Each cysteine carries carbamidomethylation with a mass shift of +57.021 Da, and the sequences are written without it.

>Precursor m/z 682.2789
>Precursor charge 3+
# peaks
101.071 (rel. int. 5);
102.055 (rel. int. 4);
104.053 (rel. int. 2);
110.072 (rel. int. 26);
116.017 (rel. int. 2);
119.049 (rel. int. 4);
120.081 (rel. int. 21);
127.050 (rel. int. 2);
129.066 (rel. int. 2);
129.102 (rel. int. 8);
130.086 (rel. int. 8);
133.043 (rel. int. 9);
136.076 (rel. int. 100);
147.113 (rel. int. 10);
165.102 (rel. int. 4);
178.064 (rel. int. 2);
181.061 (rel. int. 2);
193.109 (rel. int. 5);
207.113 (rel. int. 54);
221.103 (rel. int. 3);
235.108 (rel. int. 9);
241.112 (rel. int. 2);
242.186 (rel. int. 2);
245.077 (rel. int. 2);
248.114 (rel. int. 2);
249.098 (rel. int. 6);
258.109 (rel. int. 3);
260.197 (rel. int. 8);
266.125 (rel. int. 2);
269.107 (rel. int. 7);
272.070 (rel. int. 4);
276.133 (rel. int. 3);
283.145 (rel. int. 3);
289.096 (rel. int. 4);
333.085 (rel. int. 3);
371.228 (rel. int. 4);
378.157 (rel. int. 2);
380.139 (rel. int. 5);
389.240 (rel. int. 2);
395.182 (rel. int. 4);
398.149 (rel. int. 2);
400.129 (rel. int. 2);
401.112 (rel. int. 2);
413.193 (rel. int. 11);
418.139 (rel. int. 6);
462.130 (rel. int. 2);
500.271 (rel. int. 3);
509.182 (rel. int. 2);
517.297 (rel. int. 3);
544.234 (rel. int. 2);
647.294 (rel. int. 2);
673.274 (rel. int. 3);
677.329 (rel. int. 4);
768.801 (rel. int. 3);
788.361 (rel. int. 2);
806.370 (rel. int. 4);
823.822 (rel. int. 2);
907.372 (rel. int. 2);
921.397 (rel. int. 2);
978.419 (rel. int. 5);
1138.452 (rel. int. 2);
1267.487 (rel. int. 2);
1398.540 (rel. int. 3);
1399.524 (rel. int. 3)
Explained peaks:
ion	m/z
y1 +K	147.113
y2 +L	260.197
y3 +E	389.240
y4 +Q	517.297
y5 +C	677.329
y6 +E	806.370
y7 +D	921.397
y8 +G	978.419
y9 +C	1138.452
y10 +E	1267.487
y11 +M	1398.540
b2 +AY	235.108
b5 +FQH	647.294
b7 +ME	907.372
y1-H2O	129.102
y1-NH3	130.086
y2-H2O	242.186
y3-H2O	371.228
y4-NH3	500.271
y6-H2O	788.361
y13-NH3²⁺	823.822
a2	207.113
HM-CO internal	241.112
DE internal	245.077
QE internal	258.109
QH internal	266.125
HM internal	269.107
FQ internal	276.133
CQ internal	289.096
CGD internal	333.085
HME-H2O internal	380.139
HME internal	398.149
ECQ-H2O internal	400.129
FQH internal	413.193
ECQ internal	418.139
ECGD internal	462.130
FQHM internal	544.234
imm Q	101.071
imm E	102.055
imm M	104.053
imm H	110.072
imm F	120.081
imm C(cam)	133.043
imm Y	136.076
Candidates:
- AYFQHMECGDECQELK, 99%
Calculated monoisotopic mass: 2043.8125 Da
Error: +1.2 ppm
Bond coverage: 12 of 15
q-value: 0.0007
Source protein: Odorant-binding protein (Obp1f, P08937)
Residues: 53-68
Taxon: Rattus norvegicus
Precursor neutral mass: 2043.815 Da

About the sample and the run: The analysed material came from Rattus norvegicus. Sample conditions: method: nanoLC-MS/MS, data-dependent acquisition, label-free. Protease for the digest: trypsin.